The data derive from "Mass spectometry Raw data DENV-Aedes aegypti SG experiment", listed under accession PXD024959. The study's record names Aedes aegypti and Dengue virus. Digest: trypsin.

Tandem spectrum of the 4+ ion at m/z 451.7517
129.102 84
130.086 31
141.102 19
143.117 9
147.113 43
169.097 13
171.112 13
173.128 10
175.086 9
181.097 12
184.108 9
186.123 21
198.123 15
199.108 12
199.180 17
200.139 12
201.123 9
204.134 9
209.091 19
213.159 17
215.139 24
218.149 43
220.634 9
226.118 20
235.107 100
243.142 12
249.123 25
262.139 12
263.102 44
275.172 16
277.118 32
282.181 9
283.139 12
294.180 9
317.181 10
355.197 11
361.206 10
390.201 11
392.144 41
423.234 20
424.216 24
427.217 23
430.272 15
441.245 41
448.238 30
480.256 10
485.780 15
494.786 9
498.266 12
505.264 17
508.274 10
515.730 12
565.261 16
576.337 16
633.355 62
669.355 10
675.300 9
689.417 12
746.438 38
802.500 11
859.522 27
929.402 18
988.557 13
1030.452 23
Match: NKPTLDFELIK(cam)TEAK [65%]; else NKPTLDFELIKTE(cam)AK [10%]
Neutral mass: 1802.978 Da
Assignments, taking the likeliest candidate:
129.102 84 y1-H2O
130.086 31 y1-NH3
141.102 19 ?
143.117 9 ?
147.113 43 y1
169.097 13 ?
171.112 13 ?
173.128 10 ?
175.086 9 ?
181.097 12 ?
184.108 9 ?
186.123 21 ?
198.123 15 ?
199.108 12 ?
199.180 17 ?
200.139 12 y2-H2O
201.123 9 y2-NH3
204.134 9 ?
209.091 19 ?
213.159 17 ?
215.139 24 ?
218.149 43 y2
220.634 9 ?
226.118 20 b2-NH3
235.107 100 ?
243.142 12 b2
249.123 25 ?
262.139 12 ?
263.102 44 ?
275.172 16 ?
277.118 32 ?
282.181 9 ?
283.139 12 ?
294.180 9 ?
317.181 10 y5 2+
355.197 11 ?
361.206 10 ?
390.201 11 int FEL
392.144 41 int DFE
423.234 20 b4-H2O
424.216 24 b4-NH3
427.217 23 int PTLD
430.272 15 ?
441.245 41 b4
448.238 30 y4
480.256 10 ?
485.780 15 y8-H2O 2+
494.786 9 y8 2+
498.266 12 ?
505.264 17 ?
508.274 10 ?
515.730 12 ?
565.261 16 ?
576.337 16 ?
633.355 62 y5
669.355 10 b6
675.300 9 ?
689.417 12 ?
746.438 38 y6
802.500 11 ?
859.522 27 y7
929.402 18 ?
988.557 13 y8
1030.452 23 ?